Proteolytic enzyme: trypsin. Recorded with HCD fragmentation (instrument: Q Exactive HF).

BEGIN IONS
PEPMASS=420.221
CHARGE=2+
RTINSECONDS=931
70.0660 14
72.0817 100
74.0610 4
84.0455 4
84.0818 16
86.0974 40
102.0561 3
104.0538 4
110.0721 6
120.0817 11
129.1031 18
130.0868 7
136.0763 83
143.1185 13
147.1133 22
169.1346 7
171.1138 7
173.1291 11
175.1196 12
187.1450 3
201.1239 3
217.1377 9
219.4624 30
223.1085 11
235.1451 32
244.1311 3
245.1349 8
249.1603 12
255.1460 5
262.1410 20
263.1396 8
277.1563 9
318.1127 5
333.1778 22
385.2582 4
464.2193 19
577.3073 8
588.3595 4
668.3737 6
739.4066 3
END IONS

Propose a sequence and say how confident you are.
VYIMADK
Estimated probability: 99%

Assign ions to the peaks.
| m/z | ion |
|---|---|
| 72.0817 | Imm-V |
| 84.0818 | Imm-K-NH3 |
| 86.0974 | Imm-L/I |
| 104.0538 | Imm-M |
| 129.1031 | y1-H2O |
| 130.0868 | y1-NH3 |
| 136.0763 | Imm-Y |
| 147.1133 | y1 |
| 217.1377 | int IM-CO |
| 235.1451 | a2 |
| 244.1311 | y2-H2O |
| 245.1349 | int IM |
| 249.1603 | int YI-CO |
| 262.1410 | y2 |
| 263.1396 | b2 |
| 277.1563 | int YI |
| 318.1127 | int MAD |
| 333.1778 | y3 |
| 464.2193 | y4 |
| 577.3073 | y5 |

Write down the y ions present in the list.
y1, y2, y3, y4 and y5.

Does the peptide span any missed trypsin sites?
It has none.

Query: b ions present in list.
b2.

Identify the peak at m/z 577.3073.
You are looking at y5 at m/z 577.3073, which corresponds to the last 5 residues (IMADK), charge 1+.